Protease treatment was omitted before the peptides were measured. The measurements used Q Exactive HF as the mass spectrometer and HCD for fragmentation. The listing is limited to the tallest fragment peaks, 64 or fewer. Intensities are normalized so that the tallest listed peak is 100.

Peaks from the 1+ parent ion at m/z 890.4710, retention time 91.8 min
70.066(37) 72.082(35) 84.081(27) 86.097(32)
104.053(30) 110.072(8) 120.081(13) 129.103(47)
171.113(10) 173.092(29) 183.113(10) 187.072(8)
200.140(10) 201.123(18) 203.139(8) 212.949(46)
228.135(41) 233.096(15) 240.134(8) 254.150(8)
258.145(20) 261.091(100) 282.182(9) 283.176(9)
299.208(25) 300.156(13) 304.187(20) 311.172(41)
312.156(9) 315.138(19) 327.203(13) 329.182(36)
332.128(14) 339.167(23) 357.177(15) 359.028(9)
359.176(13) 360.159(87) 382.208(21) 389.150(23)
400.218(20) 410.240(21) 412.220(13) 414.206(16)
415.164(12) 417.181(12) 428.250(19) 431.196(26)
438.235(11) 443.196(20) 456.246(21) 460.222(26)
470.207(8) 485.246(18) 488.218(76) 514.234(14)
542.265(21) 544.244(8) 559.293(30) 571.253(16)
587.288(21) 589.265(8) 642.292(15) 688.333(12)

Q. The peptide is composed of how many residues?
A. Residues: 9.

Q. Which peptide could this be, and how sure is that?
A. {"MEVAGVTAL": 0.99}

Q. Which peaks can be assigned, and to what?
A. [(261.09, "b2"), (360.16, "b3"), (488.22, "b5"), (228.14, "internal VAG"), (329.18, "internal AGVT"), (72.08, "immonium V"), (86.10, "immonium L/I"), (559.29, "a6"), (104.05, "immonium M"), (460.22, "a5"), (431.20, "b4"), (587.29, "b6"), (304.19, "y3"), (258.15, "internal GVT"), (233.10, "a2"), (357.18, "internal EVAG"), (327.20, "internal VAGV"), (300.16, "internal EVA"), (688.33, "b7"), (470.21, "b5-H2O"), (203.14, "y2"), (240.13, "internal GVT-H2O")]